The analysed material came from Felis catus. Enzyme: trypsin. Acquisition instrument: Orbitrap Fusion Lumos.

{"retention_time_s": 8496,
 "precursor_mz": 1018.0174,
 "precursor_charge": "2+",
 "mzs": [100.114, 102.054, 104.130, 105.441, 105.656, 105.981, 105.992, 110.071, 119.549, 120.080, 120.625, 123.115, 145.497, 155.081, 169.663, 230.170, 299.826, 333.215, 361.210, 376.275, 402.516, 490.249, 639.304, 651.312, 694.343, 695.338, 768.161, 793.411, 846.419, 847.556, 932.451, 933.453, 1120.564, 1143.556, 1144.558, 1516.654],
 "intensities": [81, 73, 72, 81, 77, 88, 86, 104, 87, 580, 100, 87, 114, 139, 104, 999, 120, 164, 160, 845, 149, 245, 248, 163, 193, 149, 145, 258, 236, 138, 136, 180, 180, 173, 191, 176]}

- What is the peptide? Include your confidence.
  (tmt)-MEFGVVYSC(cam)LEDK(tmt) (confidence 99%)

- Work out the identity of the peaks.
  imm(E) (102.054) | imm(F) (120.080) | whole tag (230.170) | a1 (333.215) | b1 (361.210) | y1 (376.275) | b2 (490.249) | b4 (694.343) | b5 (793.411) | y7 (1143.556) | y7 M+1 (1144.558)